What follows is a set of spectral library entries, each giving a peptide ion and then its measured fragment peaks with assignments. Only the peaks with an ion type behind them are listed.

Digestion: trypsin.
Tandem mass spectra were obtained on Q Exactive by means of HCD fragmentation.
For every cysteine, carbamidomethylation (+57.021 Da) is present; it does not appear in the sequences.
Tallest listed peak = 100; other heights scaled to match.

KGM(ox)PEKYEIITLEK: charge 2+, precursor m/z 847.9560
1484.806 <5> (b13-64)
1419.759 <5> (b12)
1362.752 <23> (y11)
1355.756 <8> (b12-64)
1306.672 <4> (b11)
1242.675 <7> (b11-64)
1205.622 <7> (b10)
1141.625 <12> (b10-64)
1136.652 <6> (y9)
1092.541 <6> (b9)
1028.544 <8> (b9-64)
1008.562 <12> (y8)
979.459 <5> (b8)
845.498 <5> (y7)
838.948 <7> (parent-18^2)
815.956 <100> (parent-64^2)
784.407 <8> (y13^2 iso1)
783.906 <7> (y13^2)
760.387 <4> (internal PEKYEI)
751.908 <7> (y13-64^2)
716.454 <5> (y6)
687.347 <4> (b6)
681.878 <7> (y11^2)
653.840 <6> (b11^2)
644.835 <8> (b11-18^2)
623.352 <7> (b6-64)
603.371 <8> (y5)
603.316 <6> (b10^2)
546.774 <5> (b9^2)
495.256 <4> (b5-64)
490.287 <32> (y4)
389.239 <18> (y3)
355.197 <7> (internal PEK)
333.159 <22> (b3)
315.149 <4> (b3-18)
276.155 <30> (y2)
269.161 <25> (b3-64)
258.145 <31> (y2-18)
243.134 <5> (internal EI)
227.102 <5> (internal PE)
215.139 <15> (internal IT)
197.128 <4> (internal IT-18)
187.144 <18> (internal IT-28)
147.113 <26> (y1)
136.076 <6> (Y immonium)
130.086 <13> (y1-17)
129.102 <26> (y1-18)
Estimated probability: 0.99